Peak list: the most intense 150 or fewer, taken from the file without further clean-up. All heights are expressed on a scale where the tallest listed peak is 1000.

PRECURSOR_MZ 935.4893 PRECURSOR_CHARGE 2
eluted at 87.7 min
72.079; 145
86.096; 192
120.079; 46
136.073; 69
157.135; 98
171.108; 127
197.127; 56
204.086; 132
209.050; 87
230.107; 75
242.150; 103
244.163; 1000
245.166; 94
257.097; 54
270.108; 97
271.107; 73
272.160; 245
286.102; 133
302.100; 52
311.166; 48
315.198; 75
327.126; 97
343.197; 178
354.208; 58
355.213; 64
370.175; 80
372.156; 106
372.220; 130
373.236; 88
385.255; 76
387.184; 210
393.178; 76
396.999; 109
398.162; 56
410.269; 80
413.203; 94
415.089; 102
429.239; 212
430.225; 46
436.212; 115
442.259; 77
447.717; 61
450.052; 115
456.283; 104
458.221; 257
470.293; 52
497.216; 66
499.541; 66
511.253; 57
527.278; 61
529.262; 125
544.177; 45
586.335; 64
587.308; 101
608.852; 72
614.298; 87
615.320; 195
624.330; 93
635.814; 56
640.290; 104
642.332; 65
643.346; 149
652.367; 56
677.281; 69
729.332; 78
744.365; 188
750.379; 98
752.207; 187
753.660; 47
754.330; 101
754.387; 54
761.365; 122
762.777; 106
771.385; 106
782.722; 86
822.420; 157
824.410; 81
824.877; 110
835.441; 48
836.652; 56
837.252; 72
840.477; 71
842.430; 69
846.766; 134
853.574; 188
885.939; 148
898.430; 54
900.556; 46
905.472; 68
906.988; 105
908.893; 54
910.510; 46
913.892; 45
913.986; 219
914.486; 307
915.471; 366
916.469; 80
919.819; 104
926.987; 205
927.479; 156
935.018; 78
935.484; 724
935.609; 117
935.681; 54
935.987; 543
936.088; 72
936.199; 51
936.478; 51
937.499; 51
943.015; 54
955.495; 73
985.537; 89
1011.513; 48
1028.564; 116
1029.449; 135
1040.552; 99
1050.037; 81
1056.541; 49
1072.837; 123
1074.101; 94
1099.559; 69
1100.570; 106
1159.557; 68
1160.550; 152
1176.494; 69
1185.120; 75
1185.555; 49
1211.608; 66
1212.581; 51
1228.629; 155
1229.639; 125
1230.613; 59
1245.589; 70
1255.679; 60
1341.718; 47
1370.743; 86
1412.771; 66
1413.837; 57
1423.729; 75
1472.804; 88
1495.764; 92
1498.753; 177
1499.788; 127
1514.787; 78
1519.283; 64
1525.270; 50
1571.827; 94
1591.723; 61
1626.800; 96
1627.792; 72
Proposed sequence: LGESAAIEALK(+43.01)EWGQPK
Confidence: 0.45
Other contenders: LGESAAIEAIK(+43.01)EWGQPK, 0.45
Mass alone cannot separate the I and L versions.
Marked peaks, assuming the first:
86.096,imm L/I
244.163,y(2)
245.166,y(2) iso1
272.160,a(3)
343.197,int SAAI
372.220,y(3)
387.184,b(4)
429.239,y(4)
430.225,a(5)
458.221,b(5)
511.253,b(6)-H2O
529.262,b(6)
615.320,y(5)
624.330,b(7)-H2O
642.332,b(7)
744.365,y(6)
771.385,b(8)
824.410,b(9)-H2O
842.430,b(9)
898.430,y(7)-NH3
915.471,y(7)
916.469,y(7) iso1
926.987,precursor-NH3 2+
935.484,precursor 2+
935.987,precursor 2+ iso1
937.499,b(10)-H2O
955.495,b(10)
1011.513,y(8)-NH3
1028.564,y(8)
1211.608,y(10)-NH3
1228.629,y(10)
1229.639,y(10) iso1
1341.718,y(11)
1412.771,y(12)
1423.729,b(13)-H2O
1498.753,b(14)
1626.800,b(15)
1627.792,b(15) iso1

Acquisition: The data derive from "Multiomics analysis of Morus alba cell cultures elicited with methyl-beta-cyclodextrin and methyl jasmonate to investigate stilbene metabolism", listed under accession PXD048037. organism=Morus alba. Sample details: material: suspension culture cells; extract: total protein, phenol extraction, tryptic digest. The proteins had been digested by trypsin. The mass spectrometer used was 6550 iFunnel Q-TOF LC/MS, with CID as the fragmentation method.